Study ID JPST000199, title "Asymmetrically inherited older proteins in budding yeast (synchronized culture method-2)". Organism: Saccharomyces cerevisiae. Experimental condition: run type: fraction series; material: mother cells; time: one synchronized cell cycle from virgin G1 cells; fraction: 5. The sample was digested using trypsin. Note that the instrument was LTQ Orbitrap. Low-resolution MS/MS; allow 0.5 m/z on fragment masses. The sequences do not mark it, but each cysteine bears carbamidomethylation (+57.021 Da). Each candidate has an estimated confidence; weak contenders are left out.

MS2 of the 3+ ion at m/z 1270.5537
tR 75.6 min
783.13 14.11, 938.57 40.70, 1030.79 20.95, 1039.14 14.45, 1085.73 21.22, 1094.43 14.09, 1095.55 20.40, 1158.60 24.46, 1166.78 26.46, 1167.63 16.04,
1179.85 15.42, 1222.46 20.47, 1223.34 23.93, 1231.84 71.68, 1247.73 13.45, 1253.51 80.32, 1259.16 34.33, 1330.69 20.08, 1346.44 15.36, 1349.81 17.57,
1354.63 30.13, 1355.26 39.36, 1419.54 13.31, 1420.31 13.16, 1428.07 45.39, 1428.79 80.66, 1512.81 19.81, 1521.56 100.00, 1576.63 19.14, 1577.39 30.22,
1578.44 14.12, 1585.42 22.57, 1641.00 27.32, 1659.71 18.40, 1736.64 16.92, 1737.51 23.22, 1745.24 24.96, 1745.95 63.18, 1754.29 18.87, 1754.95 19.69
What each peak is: y24^2+ at 1521.56 | y20^2+ at 1231.84 | y12 or y23^2+ at 1428.07 | b7-NH3 at 938.57 | y22^2+ at 1354.63 | y10 at 1166.78 | y25^2+ at 1585.42 | b8-NH3 at 1085.73 | y9 at 1095.55 | b10-H2O at 1330.69 | b28^2+ at 1754.29 | y10 isotope at 1167.63 | y17^2+ at 1039.14 | y13^2+ at 783.13 | y23-H2O^2+ at 1419.54
Plausible peptides:
1. QQQQQQWFMDEQQQQQQHFNATNNQYGDQR	0.90
Chemical formula: C159H229N53O56S
Calculated monoisotopic mass: 3808.6421 Da
Error: -0.8 ppm
Share of listed intensity explained: 41%
Backbone bonds with an ion: 9 of 29
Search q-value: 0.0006
Protein's organism: Saccharomyces cerevisiae
Observed mass: 3808.639 Da
Residues the ladder does not order: W7-F8, M9-D10, E11-Q13, H18-N20, T22-D28, Q29-R30